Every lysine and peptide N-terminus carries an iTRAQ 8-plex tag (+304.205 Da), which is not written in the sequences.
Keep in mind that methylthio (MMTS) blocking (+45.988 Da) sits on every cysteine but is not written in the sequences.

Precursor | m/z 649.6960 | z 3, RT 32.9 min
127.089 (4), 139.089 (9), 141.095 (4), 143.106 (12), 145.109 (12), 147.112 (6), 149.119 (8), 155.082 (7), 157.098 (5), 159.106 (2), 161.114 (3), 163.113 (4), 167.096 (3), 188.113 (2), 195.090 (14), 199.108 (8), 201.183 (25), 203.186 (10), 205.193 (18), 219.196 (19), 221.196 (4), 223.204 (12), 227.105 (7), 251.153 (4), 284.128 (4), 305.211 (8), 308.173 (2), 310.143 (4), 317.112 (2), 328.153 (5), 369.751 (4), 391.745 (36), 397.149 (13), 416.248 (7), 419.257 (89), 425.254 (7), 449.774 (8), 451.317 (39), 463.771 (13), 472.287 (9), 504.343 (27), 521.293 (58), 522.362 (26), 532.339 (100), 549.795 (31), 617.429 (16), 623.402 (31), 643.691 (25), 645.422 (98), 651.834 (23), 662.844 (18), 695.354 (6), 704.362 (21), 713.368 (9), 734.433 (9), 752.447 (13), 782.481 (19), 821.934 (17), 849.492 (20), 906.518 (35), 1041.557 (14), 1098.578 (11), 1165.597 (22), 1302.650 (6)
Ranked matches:
* NIIHGSDGPETAK [confident, 99%]
Monoisotopic mass: 1946.0683 Da
Precursor error: -1.1 ppm
Explained intensity: 78%
Bonds covered: 11 of 12
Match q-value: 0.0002
Assigned peaks: 451.317 = y1; 522.362 = y2; 623.402 = y3; 752.447 = y4; 849.492 = y5; 425.254 = y5 2+; 906.518 = y6; 1165.597 = y9; 1302.650 = y10; 651.834 = y10 2+; 419.257 = b1; 532.339 = b2; 645.422 = b3; 782.481 = b4; 391.745 = b4 2+; 463.771 = b6 2+; 1041.557 = b7; 521.293 = b7 2+; 1098.578 = b8; 549.795 = b8 2+; 662.844 = b10 2+; 713.368 = b11 2+; 734.433 = y4-H2O; 416.248 = y5-H2O 2+; 704.362 = b11-H2O 2+; 504.343 = a2; 617.429 = a3; 643.691 = precursor-H2O 3+; 155.082 = int. GP; 199.108 = int. PE-CO; 227.105 = int. PE; 308.173 = int. IHG; 397.149 = int. HGSD; 305.211 = intact tag

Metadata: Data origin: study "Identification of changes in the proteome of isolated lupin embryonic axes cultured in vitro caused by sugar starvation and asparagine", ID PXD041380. Organisms in this study: Lupinus albus and Lupinus mutabilis. Experimental condition: material: embryonic axes; time: 96 h in vitro culture; medium: Heller medium. Enzyme used for proteolysis: trypsin. Recorded on Q Exactive.